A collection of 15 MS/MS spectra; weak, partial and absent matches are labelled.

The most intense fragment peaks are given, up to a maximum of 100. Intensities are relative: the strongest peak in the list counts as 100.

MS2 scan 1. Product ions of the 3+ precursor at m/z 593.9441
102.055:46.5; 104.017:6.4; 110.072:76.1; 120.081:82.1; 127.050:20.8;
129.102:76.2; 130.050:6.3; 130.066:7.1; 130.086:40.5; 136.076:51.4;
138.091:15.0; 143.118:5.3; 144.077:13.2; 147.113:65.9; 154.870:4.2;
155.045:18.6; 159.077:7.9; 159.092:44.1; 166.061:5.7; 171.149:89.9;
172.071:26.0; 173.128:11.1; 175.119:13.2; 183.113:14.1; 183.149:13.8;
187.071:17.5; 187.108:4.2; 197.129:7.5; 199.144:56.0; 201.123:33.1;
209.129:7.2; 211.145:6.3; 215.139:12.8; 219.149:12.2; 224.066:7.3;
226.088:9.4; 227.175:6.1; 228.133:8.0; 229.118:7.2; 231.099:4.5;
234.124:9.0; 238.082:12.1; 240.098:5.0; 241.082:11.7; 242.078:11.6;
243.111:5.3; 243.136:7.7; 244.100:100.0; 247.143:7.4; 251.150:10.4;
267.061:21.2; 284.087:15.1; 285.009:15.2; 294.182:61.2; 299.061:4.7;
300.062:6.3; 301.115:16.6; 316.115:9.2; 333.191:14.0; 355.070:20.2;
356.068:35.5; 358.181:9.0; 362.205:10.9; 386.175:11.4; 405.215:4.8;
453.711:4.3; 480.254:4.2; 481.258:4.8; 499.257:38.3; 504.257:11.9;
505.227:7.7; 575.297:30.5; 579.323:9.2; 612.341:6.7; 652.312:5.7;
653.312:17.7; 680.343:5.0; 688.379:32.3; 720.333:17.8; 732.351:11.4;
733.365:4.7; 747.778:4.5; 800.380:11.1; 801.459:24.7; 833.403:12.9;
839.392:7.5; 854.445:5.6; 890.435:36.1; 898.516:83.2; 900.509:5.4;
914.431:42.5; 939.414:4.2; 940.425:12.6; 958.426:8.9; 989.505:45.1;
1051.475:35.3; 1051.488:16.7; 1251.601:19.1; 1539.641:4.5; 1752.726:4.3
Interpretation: NGEEVSLHNFTEEFK, 0.99
Cleavages seen: 10 of 14
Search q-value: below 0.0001
Measured neutral mass: 1778.810 Da
Peak identities: 147.113 (y1) | 294.182 (y2) | 653.312 (y5) | 800.380 (y6) | 914.431 (y7) | 1051.488 (y8) | 1251.601 (y10) | 833.403 (y14 2+) | 172.071 (b2) | 301.115 (b3) | 129.102 (y1-H2O) | 130.086 (y1-NH3) | 405.215 (y3-H2O) | 155.045 (b2-NH3) | 284.087 (b3-NH3) | 144.077 (a2) | 316.115 (int(GEE)) | 102.055 (imm(E)) | 110.072 (imm(H)) | 120.081 (imm(F))

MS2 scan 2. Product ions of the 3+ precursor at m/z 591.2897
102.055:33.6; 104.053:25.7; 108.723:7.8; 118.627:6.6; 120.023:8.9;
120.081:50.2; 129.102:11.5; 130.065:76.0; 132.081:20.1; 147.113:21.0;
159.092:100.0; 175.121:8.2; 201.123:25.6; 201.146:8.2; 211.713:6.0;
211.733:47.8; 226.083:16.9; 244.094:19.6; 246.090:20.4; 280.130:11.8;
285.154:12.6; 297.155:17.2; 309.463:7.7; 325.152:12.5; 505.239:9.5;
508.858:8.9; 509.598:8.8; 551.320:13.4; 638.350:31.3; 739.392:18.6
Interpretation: ENVFDLEWTSGFTVK, 0.90
Cleavages seen: 5 of 14
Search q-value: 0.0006
Measured neutral mass: 1770.847 Da
Peak identities: 147.113 (y1) | 551.320 (y5) | 638.350 (y6) | 739.392 (y7) | 244.094 (b2) | 129.102 (y1-H2O) | 226.083 (b2-H2O) | 325.152 (b3-H2O) | 102.055 (a1) | 201.123 (int(TV)) | 120.081 (imm(F)) | 159.092 (imm(W))

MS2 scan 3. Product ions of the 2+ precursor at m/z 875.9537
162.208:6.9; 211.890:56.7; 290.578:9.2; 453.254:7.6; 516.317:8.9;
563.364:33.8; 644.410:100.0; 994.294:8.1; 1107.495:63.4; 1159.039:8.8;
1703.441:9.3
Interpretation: M[Oxidation]DFNLEIDLKDIIR, 0.60
Measured neutral mass: 1749.893 Da
Peak identities: 516.317 (y4) | 644.410 (y5) | 1107.495 (b9)

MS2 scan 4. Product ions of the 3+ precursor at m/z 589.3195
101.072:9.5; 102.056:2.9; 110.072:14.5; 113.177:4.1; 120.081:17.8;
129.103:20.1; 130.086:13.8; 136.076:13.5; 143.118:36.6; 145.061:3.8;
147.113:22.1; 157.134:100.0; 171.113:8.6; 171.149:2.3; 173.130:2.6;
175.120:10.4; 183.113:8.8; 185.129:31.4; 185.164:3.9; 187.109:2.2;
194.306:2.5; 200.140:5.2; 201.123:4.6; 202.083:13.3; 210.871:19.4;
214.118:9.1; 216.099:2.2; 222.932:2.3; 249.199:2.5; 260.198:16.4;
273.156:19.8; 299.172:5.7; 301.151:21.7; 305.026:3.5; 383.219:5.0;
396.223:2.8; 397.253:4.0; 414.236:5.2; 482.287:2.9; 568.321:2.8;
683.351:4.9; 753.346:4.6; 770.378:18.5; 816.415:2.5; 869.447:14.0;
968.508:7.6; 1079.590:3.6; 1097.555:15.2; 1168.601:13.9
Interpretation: ALSGGVIAEVVSDGNHLK, 0.99
Cleavages seen: 11 of 17
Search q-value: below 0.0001
Measured neutral mass: 1764.937 Da
Peak identities: 147.113 (y1) | 260.198 (y2) | 397.253 (y3) | 568.321 (y5) | 683.351 (y6) | 770.378 (y7) | 869.447 (y8) | 968.508 (y9) | 1097.555 (y10) | 1168.601 (y11) | 185.129 (b2) | 129.103 (y1-H2O) | 130.086 (y1-NH3) | 753.346 (y7-NH3) | 157.134 (a2) | 145.061 (int(SG)) | 173.130 (int(LS-CO)) | 183.113 (int(LS-H2O)) | 187.109 (int(VS)) | 201.123 (int(LS)) | 202.083 (int(SGG)) | 214.118 (int(GGV)) | 301.151 (int(SGGV)) | 102.056 (imm(E)) | 110.072 (imm(H))

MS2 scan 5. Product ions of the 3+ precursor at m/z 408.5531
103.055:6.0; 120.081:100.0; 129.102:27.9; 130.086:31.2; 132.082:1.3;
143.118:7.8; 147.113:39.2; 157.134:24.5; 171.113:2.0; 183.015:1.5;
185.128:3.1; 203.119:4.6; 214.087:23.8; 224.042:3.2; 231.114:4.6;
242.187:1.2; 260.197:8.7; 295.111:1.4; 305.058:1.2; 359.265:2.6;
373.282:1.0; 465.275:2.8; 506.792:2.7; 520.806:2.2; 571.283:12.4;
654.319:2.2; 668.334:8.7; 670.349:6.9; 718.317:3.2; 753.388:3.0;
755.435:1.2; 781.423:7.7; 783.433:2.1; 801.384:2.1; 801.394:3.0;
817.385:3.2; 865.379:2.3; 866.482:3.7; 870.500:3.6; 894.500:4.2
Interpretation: FM[Oxidation]ALRDDVLK, 0.90
Cleavages seen: 4 of 9
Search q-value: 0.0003
Measured neutral mass: 1222.637 Da
Peak identities: 147.113 (y1) | 260.197 (y2) | 359.265 (y3) | 465.275 (y8 2+) | 295.111 (b2) | 865.379 (b7) | 129.102 (y1-H2O) | 130.086 (y1-NH3) | 242.187 (y2-H2O) | 231.114 (b2-CH4SO) | 801.394 (b7-CH4SO) | 157.134 (int(AL-CO)) | 185.128 (int(AL)) | 120.081 (imm(F))

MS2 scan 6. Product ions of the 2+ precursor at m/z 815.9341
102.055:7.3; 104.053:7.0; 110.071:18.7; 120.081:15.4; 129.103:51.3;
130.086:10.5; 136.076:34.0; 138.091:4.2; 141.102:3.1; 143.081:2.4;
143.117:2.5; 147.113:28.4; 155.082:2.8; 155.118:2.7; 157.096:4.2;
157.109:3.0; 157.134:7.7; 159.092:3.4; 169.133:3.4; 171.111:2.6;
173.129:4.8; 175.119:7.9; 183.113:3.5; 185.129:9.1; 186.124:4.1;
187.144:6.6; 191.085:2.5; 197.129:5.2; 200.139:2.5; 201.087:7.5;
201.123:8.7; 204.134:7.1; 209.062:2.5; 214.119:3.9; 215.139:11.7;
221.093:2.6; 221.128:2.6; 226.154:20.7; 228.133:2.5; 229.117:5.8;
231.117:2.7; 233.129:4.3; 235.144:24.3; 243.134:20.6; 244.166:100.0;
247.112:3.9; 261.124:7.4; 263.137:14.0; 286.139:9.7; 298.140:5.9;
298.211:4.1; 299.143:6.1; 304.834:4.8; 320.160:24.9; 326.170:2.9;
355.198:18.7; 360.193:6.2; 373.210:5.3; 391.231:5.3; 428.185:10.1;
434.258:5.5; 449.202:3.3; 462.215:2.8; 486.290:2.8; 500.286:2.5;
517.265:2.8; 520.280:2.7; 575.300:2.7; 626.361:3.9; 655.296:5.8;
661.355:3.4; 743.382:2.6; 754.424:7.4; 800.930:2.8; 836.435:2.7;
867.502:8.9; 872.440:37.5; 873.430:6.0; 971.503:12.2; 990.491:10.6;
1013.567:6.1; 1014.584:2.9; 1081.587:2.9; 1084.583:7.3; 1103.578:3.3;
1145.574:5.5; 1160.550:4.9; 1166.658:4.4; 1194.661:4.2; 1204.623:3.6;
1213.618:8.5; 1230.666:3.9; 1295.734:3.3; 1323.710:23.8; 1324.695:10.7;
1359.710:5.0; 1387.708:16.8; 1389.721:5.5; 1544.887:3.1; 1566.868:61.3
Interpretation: RNEILQLM[Oxidation]MIEPK, 0.55; RNEILQLMM[Oxidation]IEPK, 0.40
Measured neutral mass: 1629.854 Da
Peak identities, taking the likeliest candidate: 147.113 (y1) | 244.166 (y2) | 373.210 (y3) | 486.290 (y4) | 626.361 (b5) | 754.424 (b6) | 867.502 (b7) | 434.258 (b7 2+) | 1145.574 (b9) | 1387.708 (b11) | 129.103 (y1-H2O) | 130.086 (y1-NH3) | 226.154 (y2-H2O) | 355.198 (y3-H2O) | 1081.587 (b9-CH4SO) | 1194.661 (b10-CH4SO) | 1323.710 (b11-CH4SO) | 1359.710 (a11) | 102.055 (imm(E)) | 104.053 (imm(M))

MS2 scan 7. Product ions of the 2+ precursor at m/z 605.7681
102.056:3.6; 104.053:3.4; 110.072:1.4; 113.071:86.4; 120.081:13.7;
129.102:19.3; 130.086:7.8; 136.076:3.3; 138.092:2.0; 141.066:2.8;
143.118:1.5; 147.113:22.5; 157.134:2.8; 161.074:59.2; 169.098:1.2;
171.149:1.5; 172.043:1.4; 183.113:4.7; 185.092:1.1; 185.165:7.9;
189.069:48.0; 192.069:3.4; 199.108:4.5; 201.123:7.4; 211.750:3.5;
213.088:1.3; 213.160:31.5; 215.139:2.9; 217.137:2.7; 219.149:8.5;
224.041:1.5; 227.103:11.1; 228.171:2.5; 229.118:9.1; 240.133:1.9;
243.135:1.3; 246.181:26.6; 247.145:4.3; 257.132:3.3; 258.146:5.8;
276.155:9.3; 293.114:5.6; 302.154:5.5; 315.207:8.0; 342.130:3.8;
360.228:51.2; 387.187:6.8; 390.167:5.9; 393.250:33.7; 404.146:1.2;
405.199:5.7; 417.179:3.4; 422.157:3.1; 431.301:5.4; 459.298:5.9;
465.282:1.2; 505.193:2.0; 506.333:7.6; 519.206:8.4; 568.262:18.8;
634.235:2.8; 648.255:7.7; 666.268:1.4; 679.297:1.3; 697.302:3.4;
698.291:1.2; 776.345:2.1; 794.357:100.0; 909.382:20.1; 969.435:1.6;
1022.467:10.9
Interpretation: GMLDPEYEEK, 0.99
Cleavages seen: 8 of 9
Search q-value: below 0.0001
Measured neutral mass: 1209.522 Da
Peak identities: 147.113 (y1) | 276.155 (y2) | 405.199 (y3) | 568.262 (y4) | 697.302 (y5) | 794.357 (y6) | 909.382 (y7) | 1022.467 (y8) | 189.069 (b2) | 302.154 (b3) | 417.179 (b4) | 129.102 (y1-H2O) | 130.086 (y1-NH3) | 258.146 (y2-H2O) | 387.187 (y3-H2O) | 679.297 (y5-H2O) | 776.345 (y6-H2O) | 161.074 (a2) | 185.092 (int(DP-CO)) | 199.108 (int(PE-CO)) | 201.123 (int(LD-CO)) | 213.088 (int(DP)) | 227.103 (int(PE)) | 229.118 (int(LD)) | 293.114 (int(EY)) | 342.130 (int(DPE)) | 390.167 (int(PEY)) | 404.146 (int(EYE-H2O)) | 422.157 (int(EYE)) | 505.193 (int(DPEY)) | 519.206 (int(PEYE)) | 648.255 (int(PEYEE)) | 102.056 (imm(E)) | 104.053 (imm(M)) | 136.076 (imm(Y))

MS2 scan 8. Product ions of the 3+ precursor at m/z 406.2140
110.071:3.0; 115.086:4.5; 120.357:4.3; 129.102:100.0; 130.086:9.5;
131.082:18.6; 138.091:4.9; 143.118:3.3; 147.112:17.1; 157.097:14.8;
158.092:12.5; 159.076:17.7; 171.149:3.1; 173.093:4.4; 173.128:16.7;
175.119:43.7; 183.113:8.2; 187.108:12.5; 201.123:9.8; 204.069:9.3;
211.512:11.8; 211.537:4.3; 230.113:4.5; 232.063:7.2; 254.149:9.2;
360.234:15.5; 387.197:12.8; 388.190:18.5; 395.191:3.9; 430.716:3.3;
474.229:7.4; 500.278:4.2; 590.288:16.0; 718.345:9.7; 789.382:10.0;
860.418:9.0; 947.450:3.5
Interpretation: GVISAAQDDKGR, 0.99
Cleavages seen: 8 of 11
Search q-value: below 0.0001
Measured neutral mass: 1215.620 Da
Peak identities: 175.119 (y1) | 360.234 (y3) | 590.288 (y5) | 718.345 (y6) | 789.382 (y7) | 395.191 (y7 2+) | 860.418 (y8) | 430.716 (y8 2+) | 947.450 (y9) | 474.229 (y9 2+) | 157.097 (b2) | 158.092 (y1-NH3) | 129.102 (a2) | 131.082 (int(SA-CO)) | 159.076 (int(SA)) | 173.128 (int(IS-CO)) | 183.113 (int(IS-H2O)) | 201.123 (int(IS)) | 230.113 (int(SAA))

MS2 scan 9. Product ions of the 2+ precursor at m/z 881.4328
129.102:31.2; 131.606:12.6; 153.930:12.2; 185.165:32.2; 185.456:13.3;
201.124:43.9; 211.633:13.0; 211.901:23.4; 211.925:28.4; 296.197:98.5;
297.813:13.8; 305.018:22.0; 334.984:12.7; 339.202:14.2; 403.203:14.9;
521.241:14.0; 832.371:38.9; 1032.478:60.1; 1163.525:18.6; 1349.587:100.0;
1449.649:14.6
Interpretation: ISIVGEMSINEWNNR, 0.90
Cleavages seen: 6 of 14
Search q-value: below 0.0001
Measured neutral mass: 1760.851 Da
Peak identities: 403.203 (y3) | 832.371 (y6) | 1032.478 (y8) | 1163.525 (y9) | 1349.587 (y11) | 201.124 (b2) | 296.197 (b3-H2O)

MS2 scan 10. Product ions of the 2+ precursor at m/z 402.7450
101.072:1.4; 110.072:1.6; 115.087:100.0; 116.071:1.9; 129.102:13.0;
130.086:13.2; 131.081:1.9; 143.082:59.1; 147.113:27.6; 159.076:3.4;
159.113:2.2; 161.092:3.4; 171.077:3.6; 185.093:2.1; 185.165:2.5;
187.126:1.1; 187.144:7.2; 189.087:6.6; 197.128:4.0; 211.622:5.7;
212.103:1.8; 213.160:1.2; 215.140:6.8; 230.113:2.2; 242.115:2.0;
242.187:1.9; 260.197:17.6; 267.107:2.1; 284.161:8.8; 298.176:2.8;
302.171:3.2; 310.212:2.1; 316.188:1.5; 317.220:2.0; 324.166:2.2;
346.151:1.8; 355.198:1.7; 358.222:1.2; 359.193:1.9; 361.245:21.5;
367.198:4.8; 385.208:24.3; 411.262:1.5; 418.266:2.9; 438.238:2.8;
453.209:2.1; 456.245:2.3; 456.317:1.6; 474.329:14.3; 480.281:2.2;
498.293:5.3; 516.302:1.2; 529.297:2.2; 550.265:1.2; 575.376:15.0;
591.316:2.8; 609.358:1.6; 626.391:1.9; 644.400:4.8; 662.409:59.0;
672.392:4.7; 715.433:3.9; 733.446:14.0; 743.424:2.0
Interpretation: AASTLTIK, 0.99
Cleavages seen: 7 of 7
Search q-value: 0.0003
Measured neutral mass: 803.475 Da
Peak identities: 147.113 (y1) | 260.197 (y2) | 361.245 (y3) | 474.329 (y4) | 575.376 (y5) | 662.409 (y6) | 733.446 (y7) | 143.082 (b2) | 230.113 (b3) | 129.102 (y1-H2O) | 130.086 (y1-NH3) | 242.187 (y2-H2O) | 456.317 (y4-H2O) | 644.400 (y6-H2O) | 715.433 (y7-H2O) | 358.222 (y7-H2O 2+) | 212.103 (b3-H2O) | 115.087 (a2) | 131.081 (int(AS-CO)) | 159.076 (int(AS)) | 161.092 (int(ST-CO)) | 171.077 (int(ST-H2O)) | 187.144 (int(TL-CO)) | 189.087 (int(ST)) | 197.128 (int(TL-H2O)) | 215.140 (int(TL)) | 284.161 (int(STL-H2O)) | 298.176 (int(TLT-H2O)) | 302.171 (int(STL)) | 316.188 (int(TLT))

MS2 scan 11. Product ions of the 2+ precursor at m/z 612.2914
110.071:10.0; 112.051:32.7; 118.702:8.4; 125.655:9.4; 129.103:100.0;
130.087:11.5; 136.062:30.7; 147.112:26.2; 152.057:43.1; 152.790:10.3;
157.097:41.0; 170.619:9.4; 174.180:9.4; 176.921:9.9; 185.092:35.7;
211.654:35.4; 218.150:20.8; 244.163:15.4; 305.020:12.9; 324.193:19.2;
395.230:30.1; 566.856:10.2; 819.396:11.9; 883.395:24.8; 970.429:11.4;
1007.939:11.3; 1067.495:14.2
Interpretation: GVPSSGM[+15.9949]IC[+71.0371]SAK, 0.90
Measured neutral mass: 1222.568 Da
Peak identities: 147.112 (y1) | 218.150 (y2) | 883.395 (y8) | 970.429 (y9) | 1067.495 (y10) | 157.097 (b2) | 130.087 (y1-NH3) | 129.103 (a2) | 185.092 (int(PS))

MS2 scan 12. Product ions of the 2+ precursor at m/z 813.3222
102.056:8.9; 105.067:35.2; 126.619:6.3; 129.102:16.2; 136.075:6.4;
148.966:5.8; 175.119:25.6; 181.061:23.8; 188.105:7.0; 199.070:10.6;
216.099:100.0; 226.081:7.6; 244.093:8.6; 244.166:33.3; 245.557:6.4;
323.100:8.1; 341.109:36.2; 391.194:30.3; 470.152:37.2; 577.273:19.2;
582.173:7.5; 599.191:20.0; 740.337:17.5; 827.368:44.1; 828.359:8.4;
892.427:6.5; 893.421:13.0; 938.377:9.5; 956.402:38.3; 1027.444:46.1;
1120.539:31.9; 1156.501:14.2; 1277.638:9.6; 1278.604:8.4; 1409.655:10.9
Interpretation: [Gln->pyro-Glu]-QDNEEAESYWSER, 0.99
Cleavages seen: 9 of 12
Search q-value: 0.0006
Measured neutral mass: 1624.630 Da
Peak identities: 175.119 (y1) | 391.194 (y3) | 577.273 (y4) | 740.337 (y5) | 827.368 (y6) | 956.402 (y7) | 1027.444 (y8) | 1156.501 (y9) | 341.109 (b3) | 470.152 (b4) | 599.191 (b5) | 323.100 (b3-H2O) | 582.173 (b5-NH3) | 199.070 (a2) | 216.099 (int(NE-CO)) | 226.081 (int(NE-H2O)) | 244.093 (int(NE)) | 102.056 (imm(E)) | 136.075 (imm(Y))

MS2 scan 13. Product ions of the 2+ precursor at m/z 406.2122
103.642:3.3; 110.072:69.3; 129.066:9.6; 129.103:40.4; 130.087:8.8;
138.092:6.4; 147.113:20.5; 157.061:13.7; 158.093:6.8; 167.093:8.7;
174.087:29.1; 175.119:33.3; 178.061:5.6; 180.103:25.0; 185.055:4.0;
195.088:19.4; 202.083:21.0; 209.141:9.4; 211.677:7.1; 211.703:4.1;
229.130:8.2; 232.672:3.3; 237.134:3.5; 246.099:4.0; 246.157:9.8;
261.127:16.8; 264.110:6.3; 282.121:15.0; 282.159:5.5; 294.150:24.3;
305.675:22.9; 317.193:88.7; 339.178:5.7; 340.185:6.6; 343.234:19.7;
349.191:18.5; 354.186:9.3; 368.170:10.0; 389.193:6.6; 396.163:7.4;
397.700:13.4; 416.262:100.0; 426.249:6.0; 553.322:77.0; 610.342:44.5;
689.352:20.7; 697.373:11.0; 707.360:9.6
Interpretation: NSGHVAAR, 0.99
Cleavages seen: 7 of 7
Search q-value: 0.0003
Measured neutral mass: 810.410 Da
Peak identities: 175.119 (y1) | 246.157 (y2) | 317.193 (y3) | 416.262 (y4) | 553.322 (y5) | 610.342 (y6) | 305.675 (y6 2+) | 697.373 (y7) | 349.191 (y7 2+) | 202.083 (b2) | 396.163 (b4) | 158.093 (y1-NH3) | 229.130 (y2-NH3) | 340.185 (y7-H2O 2+) | 185.055 (b2-NH3) | 174.087 (a2) | 368.170 (a4) | 397.700 (prec-NH3 2+) | 167.093 (int(GH-CO)) | 195.088 (int(GH)) | 209.141 (int(HV-CO)) | 237.134 (int(HV)) | 264.110 (int(SGH-H2O)) | 282.121 (int(SGH)) | 110.072 (imm(H))

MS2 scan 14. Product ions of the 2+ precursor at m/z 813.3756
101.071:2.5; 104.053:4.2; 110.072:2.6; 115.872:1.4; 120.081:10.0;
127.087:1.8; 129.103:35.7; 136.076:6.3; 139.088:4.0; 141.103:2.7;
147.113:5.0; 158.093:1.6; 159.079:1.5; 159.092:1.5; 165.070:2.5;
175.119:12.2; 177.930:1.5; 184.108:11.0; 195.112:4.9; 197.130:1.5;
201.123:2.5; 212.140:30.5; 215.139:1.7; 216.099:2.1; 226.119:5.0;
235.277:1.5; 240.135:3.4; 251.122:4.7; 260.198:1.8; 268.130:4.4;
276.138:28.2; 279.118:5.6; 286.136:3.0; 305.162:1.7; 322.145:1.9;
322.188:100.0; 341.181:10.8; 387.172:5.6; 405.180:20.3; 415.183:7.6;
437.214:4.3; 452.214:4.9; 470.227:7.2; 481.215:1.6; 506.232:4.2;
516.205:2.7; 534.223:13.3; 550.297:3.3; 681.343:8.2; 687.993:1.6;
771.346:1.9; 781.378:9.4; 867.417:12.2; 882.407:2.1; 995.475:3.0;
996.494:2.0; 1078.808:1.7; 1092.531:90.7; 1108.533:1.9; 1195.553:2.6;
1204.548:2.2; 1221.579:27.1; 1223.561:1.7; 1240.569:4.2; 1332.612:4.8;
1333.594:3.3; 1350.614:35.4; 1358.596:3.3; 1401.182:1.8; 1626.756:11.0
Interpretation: M[Oxidation]KEEPQWMLDFR, 0.99
Cleavages seen: 10 of 11
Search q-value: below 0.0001
Measured neutral mass: 1624.737 Da
Peak identities: 175.119 (y1) | 322.188 (y2) | 437.214 (y3) | 550.297 (y4) | 681.343 (y5) | 867.417 (y6) | 995.475 (y7) | 1092.531 (y8) | 1221.579 (y9) | 1350.614 (y10) | 276.138 (b2) | 405.180 (b3) | 534.223 (b4) | 158.093 (y1-NH3) | 305.162 (y2-NH3) | 1204.548 (y9-NH3) | 1332.612 (y10-H2O) | 1333.594 (y10-NH3) | 212.140 (b2-CH4SO) | 341.181 (b3-CH4SO) | 387.172 (b3-H2O) | 470.227 (b4-CH4SO) | 1240.569 (b10-CH4SO) | 506.232 (a4) | 781.378 (prec-CH4SO 2+) | 226.119 (int(PQ)) | 771.346 (int(PQWMLD)) | 101.071 (imm(Q)) | 104.053 (imm(M)) | 120.081 (imm(F)) | 159.092 (imm(W))

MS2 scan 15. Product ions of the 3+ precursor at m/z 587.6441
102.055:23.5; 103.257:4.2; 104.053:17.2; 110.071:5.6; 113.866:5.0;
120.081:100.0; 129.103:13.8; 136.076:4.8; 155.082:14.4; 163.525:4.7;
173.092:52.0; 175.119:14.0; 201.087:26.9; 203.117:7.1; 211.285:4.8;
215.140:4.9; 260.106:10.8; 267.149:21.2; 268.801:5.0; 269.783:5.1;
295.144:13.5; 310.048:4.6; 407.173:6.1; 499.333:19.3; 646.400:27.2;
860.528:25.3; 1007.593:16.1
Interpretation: AEFFMQFTIFPVKR, 0.90
Cleavages seen: 6 of 13
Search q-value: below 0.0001
Measured neutral mass: 1759.910 Da
Peak identities: 175.119 (y1) | 499.333 (y4) | 646.400 (y5) | 860.528 (y7) | 1007.593 (y8) | 201.087 (b2) | 173.092 (a2) | 215.140 (int(TI)) | 260.106 (int(MQ)) | 267.149 (int(FF-CO)) | 295.144 (int(FF)) | 407.173 (int(FMQ)) | 102.055 (imm(E)) | 104.053 (imm(M)) | 120.081 (imm(F))

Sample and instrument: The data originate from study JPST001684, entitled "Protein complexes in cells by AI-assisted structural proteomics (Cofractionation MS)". Origin (species): Bacillus subtilis subsp. subtilis str. 168. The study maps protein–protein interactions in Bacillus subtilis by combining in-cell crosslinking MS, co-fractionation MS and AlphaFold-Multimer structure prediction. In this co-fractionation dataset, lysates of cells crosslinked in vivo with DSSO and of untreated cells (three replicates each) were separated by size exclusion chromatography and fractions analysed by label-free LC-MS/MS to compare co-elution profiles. Proteolysis was carried out with trypsin. Mass spectrometer: Q Exactive.